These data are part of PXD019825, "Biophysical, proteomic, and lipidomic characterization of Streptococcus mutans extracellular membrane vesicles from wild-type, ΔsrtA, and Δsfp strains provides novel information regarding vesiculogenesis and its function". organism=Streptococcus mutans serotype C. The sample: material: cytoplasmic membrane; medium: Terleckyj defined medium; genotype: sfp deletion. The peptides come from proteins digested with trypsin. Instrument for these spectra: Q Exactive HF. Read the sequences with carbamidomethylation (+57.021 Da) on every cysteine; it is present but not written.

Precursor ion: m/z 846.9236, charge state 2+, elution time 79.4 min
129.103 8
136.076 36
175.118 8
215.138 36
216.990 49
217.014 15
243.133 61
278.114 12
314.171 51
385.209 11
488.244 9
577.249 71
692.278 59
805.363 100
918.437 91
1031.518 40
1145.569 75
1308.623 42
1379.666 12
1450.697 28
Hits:
#1 IEAAYNLLLDNCQR (very strong, 99%)
Modifications: only the fixed ones | Elemental formula: C72H117N21O24S | Calculated mass: 1691.8301 Da | Error: +1.5 ppm | Bond coverage: 10 of 13 | Measured neutral mass: 1691.833 Da
Ions assigned: 136.076 -> Imm-Y, 175.118 -> y1, 215.138 -> a2, 243.133 -> b2, 278.114 -> internal YN, 314.171 -> b3, 385.209 -> b4, 577.249 -> y4, 692.278 -> y5, 805.363 -> y6, 918.437 -> y7, 1031.518 -> y8, 1145.569 -> y9, 1308.623 -> y10, 1379.666 -> y11, 1450.697 -> y12